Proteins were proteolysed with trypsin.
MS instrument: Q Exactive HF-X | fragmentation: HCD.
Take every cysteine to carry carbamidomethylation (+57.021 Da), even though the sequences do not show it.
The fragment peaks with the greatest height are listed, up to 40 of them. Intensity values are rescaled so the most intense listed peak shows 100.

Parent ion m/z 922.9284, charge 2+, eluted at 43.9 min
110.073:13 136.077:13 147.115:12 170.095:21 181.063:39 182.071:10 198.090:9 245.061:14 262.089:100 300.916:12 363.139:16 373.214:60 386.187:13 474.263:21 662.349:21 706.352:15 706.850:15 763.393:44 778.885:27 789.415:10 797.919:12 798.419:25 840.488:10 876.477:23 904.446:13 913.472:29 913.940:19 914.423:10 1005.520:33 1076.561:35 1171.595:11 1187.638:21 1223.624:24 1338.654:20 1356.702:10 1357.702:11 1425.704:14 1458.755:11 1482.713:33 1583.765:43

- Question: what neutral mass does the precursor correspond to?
  1843.842 Da, the result of (m/z minus 1.00728) times 2.

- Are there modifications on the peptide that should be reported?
  Yes, the peptide is modified: oxidation on M2.

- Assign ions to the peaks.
  147.115 is y1, 373.214 is y3, 474.263 is y4, 662.349 is y6, 763.393 is y7, 876.477 is y8, 1005.520 is y9, 1076.561 is y10, 1223.624 is y11, 1338.654 is y12, 1425.704 is y13, 1482.713 is y14, 1583.765 is y15, 262.089 is b2, 363.139 is b3, 198.090 is b2-CH4SO, 245.061 is b2-NH3, 914.423 is parent-NH3++

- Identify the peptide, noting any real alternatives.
  NM[+15.9949]TGSDFAEITSTTPEK, probability 99%

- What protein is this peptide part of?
  Large ribosomal subunit protein uL2 (rplB, A0A2R7ZTP0, Carnobacterium divergens), residues 15 to 31 (other genes whose proteins hold it: 1).